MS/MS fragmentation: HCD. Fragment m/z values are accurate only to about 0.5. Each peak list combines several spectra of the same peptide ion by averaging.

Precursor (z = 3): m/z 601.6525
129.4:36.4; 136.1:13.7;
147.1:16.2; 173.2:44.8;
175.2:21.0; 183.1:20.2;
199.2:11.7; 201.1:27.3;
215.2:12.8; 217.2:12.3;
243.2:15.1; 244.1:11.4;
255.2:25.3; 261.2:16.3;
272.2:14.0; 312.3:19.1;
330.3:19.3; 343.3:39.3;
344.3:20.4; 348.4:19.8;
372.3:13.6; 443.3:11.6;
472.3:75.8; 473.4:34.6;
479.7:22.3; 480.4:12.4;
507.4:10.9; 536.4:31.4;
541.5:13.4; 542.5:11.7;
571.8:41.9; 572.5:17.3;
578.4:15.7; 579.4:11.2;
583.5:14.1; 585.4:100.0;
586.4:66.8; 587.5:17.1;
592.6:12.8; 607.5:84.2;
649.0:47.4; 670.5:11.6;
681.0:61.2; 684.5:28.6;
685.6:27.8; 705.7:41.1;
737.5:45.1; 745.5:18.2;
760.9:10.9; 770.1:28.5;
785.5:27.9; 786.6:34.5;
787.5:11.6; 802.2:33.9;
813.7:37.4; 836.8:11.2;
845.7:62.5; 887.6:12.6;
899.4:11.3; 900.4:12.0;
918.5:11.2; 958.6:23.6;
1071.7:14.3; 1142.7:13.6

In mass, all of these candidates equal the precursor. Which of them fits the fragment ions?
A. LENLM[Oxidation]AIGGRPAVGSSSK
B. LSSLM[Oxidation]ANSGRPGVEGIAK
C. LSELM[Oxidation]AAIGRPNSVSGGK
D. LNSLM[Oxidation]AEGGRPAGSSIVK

C fits best. Tally of matched b and y ions: 7 for A, 6 for B, 19 for C and 6 for D.

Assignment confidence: 0.99
Annotated peaks:
- y1, 147.1
- a2, 173.2
- b2-H2O, 183.1
- b2, 201.1
- y3-H2O, 243.2
- y3, 261.2
- b3-H2O, 312.3
- b3 or y4-H2O, 330.3
- y4, 348.4
- b4, 443.3
- y10^2+, 479.7
- y11^2+, 536.4
- y12^2+, 571.8
- b11^2+, 578.4
- y13^2+, 607.5
- y14^2+, 681.0
- y15^2+, 737.5
- y8, 745.5
- y16^2+, 802.2
- y17^2+, 845.7
- y10, 958.6
- y11, 1071.7
- y12, 1142.7